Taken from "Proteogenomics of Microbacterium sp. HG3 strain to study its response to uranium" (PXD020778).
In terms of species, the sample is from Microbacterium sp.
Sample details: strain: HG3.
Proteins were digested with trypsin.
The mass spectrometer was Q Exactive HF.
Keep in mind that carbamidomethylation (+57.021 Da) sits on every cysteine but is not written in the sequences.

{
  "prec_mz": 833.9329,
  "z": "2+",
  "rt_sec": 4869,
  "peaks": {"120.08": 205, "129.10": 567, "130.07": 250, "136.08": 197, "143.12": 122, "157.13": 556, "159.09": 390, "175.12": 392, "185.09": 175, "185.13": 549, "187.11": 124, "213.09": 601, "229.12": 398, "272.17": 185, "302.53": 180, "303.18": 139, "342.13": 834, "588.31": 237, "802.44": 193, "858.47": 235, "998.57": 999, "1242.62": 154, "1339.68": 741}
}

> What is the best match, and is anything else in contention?
#1 IDVPDEPVTILGDAGR, probability 0.99

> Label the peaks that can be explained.
y1+ at 175.12, b2+ at 229.12, y3+ at 303.18, internal PDE at 342.13, y6+ at 588.31, y8+ at 802.44, y10+ at 998.57, y12+ at 1242.62, y13+ at 1339.68